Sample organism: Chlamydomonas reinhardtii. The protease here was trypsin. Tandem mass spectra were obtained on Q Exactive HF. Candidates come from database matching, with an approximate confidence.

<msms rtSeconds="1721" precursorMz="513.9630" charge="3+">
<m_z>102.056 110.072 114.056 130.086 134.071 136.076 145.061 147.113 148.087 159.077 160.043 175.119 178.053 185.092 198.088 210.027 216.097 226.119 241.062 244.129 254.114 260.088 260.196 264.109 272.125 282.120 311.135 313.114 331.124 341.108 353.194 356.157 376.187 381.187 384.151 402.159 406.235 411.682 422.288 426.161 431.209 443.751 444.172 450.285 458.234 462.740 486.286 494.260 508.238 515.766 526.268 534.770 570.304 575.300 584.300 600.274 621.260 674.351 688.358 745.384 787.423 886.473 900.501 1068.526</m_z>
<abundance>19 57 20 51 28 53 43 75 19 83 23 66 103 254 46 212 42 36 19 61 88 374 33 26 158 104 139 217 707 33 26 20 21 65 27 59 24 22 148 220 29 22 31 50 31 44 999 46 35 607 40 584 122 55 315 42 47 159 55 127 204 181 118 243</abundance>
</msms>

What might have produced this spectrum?
1. GSHVHRPPAEVLIK (0.99)

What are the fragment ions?
E immonium (102.056); H immonium (110.072); y1-NH3+ (130.086); b2+ (145.061); y1+ (147.113); y2+ (260.196); b3-H2O+ (264.109); b3+ (282.120); a4+ (353.194); b4+ (381.187); int. PPAEV (494.260); b10++ (534.770); b11-H2O++ (575.300); b11++ (584.300); b6+ (674.351); b10+ (1068.526)

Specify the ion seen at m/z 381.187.
The peak at m/z 381.187 is b4+: the first 4 residues (GSHV), charge 1+.

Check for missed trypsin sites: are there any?
None present.

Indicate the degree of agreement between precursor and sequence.
The computed m/z is 513.9633; the error is therefore -0.6 ppm.

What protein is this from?
cGMP-dependent protein kinase (CL-PK2, Q9FXQ0), residues 311 to 324 (not unique: other genes encoding it, 2).